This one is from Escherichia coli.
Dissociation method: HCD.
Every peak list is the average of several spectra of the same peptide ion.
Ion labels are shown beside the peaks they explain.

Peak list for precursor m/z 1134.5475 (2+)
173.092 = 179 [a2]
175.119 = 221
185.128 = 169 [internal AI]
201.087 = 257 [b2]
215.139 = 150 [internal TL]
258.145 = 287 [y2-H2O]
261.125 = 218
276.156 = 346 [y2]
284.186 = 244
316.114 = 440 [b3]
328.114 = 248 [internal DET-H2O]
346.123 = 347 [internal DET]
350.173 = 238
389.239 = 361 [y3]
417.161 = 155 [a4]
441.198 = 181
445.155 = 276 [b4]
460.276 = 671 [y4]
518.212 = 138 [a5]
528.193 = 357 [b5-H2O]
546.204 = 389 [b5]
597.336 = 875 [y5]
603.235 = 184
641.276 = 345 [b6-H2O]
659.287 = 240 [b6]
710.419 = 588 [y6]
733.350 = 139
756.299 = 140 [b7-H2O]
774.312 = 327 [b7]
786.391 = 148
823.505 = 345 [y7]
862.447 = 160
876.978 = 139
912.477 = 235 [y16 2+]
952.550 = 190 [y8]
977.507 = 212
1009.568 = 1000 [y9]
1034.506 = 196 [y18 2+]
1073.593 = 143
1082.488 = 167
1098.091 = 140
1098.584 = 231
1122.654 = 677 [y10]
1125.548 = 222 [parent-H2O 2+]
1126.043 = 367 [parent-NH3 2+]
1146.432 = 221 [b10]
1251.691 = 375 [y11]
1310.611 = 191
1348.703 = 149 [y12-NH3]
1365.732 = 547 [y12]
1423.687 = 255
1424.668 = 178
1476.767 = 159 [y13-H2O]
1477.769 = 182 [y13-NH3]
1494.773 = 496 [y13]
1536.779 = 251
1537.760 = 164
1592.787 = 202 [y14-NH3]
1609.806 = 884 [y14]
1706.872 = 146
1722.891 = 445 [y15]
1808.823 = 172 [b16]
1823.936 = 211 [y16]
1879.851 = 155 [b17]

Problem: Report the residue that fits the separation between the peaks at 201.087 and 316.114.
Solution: Measured gap 115.027 versus residue mass 115.027: a match to aspartate (D).

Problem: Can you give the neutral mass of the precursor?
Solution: (m/z − 1.00728) × 2 = 2267.080 Da.

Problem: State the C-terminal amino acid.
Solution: It is lysine (K).

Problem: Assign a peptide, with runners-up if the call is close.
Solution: AEDETLDENELGEILHAIEK
Match probability: 0.99

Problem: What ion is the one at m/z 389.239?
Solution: That peak, m/z 389.239, is y3: the last 3 residues (IEK), charge 1+.